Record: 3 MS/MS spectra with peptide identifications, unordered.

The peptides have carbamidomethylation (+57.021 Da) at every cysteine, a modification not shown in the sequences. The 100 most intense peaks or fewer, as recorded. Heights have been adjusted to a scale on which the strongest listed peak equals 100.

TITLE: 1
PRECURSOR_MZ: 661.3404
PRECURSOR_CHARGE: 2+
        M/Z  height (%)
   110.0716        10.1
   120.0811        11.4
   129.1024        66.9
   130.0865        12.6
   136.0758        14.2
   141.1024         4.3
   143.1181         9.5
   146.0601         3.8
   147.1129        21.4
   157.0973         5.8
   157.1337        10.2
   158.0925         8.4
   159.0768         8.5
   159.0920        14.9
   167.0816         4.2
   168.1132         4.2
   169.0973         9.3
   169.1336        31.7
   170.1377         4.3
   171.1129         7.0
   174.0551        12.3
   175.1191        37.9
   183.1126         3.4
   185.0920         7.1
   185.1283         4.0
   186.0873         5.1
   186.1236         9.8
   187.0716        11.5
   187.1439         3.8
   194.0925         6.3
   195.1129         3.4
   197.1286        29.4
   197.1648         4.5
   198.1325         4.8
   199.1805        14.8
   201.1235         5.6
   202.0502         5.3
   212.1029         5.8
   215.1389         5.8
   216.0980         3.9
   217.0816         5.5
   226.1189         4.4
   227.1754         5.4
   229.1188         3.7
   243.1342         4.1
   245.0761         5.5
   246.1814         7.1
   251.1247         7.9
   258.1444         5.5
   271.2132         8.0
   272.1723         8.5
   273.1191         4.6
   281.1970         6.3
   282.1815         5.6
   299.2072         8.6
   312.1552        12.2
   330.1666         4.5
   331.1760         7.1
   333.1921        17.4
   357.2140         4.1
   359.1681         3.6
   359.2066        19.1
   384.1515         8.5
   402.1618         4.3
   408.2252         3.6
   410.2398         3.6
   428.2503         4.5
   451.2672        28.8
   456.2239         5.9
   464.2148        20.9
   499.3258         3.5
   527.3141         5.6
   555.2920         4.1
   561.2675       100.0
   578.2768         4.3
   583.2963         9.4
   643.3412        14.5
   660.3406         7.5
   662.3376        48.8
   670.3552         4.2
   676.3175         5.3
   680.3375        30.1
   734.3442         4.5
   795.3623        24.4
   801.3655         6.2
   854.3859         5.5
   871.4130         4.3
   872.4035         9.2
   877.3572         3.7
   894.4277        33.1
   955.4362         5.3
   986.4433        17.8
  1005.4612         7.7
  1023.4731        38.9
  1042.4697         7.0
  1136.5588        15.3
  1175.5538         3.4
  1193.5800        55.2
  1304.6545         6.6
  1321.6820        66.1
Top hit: KGIEVDNDYIR
Match probability: 0.99
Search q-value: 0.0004
Assignments: 1321.6820 = parent; 1193.5800 = y10; 1023.4731 = y8; 175.1191 = y1; 894.4277 = y7; 680.3375 = y5; 451.2672 = y3; 795.3623 = y6; 1136.5588 = y9; 136.0758 = Imm-Y; 186.1236 = b2; 169.0973 = b2-NH3; 299.2072 = b3; 158.0925 = y1-NH3; 271.2132 = a3; 1005.4612 = y8-H2O; 281.1970 = b3-H2O; 527.3141 = b5; 282.1815 = b3-NH3; 854.3859 = b8-NH3; 428.2503 = b4; 871.4130 = b8; 168.1132 = b2-H2O; 410.2398 = b4-H2O; 499.3258 = a5

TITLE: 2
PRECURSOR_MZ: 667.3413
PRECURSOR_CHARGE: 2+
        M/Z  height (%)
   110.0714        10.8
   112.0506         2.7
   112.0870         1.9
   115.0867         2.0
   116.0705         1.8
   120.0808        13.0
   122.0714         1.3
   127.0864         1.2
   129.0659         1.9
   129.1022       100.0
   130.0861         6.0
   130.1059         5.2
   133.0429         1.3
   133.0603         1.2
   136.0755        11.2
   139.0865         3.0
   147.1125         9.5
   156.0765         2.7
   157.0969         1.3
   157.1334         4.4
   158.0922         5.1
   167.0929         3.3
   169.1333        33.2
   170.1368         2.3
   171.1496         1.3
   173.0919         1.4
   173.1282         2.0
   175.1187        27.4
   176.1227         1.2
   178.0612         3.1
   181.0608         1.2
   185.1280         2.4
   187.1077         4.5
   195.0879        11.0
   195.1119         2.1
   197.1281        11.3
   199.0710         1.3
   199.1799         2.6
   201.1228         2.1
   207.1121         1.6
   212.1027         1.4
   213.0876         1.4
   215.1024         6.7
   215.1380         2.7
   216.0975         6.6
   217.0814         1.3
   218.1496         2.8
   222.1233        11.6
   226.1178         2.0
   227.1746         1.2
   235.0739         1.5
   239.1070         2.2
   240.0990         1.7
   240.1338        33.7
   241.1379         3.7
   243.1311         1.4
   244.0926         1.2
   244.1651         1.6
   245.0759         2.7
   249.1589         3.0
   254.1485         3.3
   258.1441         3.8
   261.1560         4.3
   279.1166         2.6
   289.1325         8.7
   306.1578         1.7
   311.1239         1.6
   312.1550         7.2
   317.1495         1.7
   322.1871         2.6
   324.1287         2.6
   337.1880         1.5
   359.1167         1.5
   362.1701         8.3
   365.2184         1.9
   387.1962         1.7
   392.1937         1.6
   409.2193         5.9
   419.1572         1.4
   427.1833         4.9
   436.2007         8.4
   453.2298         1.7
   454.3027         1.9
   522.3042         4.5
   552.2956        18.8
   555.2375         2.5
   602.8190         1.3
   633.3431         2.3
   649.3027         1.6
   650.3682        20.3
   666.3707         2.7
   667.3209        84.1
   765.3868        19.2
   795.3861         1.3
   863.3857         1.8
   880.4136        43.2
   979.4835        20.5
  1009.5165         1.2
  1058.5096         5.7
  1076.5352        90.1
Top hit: EKPVDDQLSFR
Match probability: 0.99
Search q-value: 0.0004
Assignments: 1076.5352 = y9; 880.4136 = y7; 240.1338 = b2-H2O; 169.1333 = int. PV-CO; 175.1187 = y1; 979.4835 = y8; 765.3868 = y6; 120.0808 = Imm-F; 197.1281 = int. PV; 312.1550 = int. PVD; 215.1024 = int. VD; 216.0975 = int. DQ-CO; 409.2193 = y3; 158.0922 = y1-NH3; 427.1833 = int. PVDD; 187.1077 = int. VD-CO; 522.3042 = y4; 258.1441 = b2; 241.1379 = b2-H2O 13C; 322.1871 = y2; 555.2375 = int. PVDDQ; 170.1368 = int. PV-CO 13C; 201.1228 = int. LS; 173.1282 = int. LS-CO; 112.0870 = Imm-R-NH3; 863.3857 = y7-NH3; 392.1937 = y3-NH3; 359.1167 = int. DDQ; 337.1880 = b3-H2O; 602.8190 = y10++; 176.1227 = y1 13C; 244.0926 = int. DQ

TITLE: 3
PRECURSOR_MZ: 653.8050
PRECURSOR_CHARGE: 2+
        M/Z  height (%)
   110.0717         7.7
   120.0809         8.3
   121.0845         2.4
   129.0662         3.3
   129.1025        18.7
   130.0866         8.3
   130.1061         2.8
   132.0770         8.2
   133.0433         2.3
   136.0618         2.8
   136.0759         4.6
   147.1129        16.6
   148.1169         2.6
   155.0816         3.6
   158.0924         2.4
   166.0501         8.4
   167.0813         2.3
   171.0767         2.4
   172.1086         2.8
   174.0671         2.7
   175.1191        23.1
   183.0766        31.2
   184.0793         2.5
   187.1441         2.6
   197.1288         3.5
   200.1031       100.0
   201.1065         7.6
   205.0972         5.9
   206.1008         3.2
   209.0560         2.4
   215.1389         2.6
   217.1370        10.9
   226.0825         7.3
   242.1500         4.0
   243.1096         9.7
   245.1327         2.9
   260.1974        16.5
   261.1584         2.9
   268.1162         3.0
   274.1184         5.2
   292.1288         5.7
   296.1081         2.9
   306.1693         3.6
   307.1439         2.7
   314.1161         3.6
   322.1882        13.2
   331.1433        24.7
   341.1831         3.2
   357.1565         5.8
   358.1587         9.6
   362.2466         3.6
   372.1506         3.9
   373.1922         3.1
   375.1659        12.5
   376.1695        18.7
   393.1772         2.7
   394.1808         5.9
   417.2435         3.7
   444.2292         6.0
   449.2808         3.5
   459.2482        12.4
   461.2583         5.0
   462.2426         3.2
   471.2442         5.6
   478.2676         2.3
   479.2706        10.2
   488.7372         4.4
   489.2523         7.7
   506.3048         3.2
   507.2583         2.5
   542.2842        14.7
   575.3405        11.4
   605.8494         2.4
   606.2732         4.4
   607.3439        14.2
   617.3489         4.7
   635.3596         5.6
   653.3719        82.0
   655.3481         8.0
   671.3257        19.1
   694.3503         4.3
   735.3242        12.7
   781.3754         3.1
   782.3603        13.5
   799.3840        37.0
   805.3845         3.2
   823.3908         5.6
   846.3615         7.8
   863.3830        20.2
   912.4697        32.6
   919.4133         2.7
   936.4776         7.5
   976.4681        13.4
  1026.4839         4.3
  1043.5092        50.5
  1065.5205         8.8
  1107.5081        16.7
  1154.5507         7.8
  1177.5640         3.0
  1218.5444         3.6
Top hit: AQMLQEM[Oxidation]HFR
Match probability: 0.99
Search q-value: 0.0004
Assignments: 200.1031 = b2; 1043.5092 = y8-CH4SO; 799.3840 = y6-CH4SO; 912.4697 = y7-CH4SO; 183.0766 = b2-NH3; 331.1433 = b3; 175.1191 = y1; 863.3830 = y6; 671.3257 = y5-CH4SO; 1107.5081 = y8; 542.2842 = y4-CH4SO; 976.4681 = y7; 322.1882 = y2; 735.3242 = y5; 459.2482 = y3; 120.0809 = Imm-F; 846.3615 = y6-NH3; 110.0717 = Imm-H; 201.1065 = b2 13C; 444.2292 = b4; 488.7372 = y7++; 1218.5444 = y9-NH3; 314.1161 = b3-NH3; 373.1922 = int. QML; 172.1086 = a2; 184.0793 = b2-NH3 13C; 158.0924 = y1-NH3

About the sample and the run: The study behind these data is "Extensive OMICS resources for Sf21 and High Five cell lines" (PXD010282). Species in the dataset: Spodoptera frugiperda and Trichoplusia ni. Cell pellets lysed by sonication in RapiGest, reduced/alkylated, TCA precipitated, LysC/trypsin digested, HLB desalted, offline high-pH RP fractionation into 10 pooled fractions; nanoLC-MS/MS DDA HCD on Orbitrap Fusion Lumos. The sample was digested using trypsin. Processing: isotope clusters collapsed and converted to charge 1; other peaks left as measured.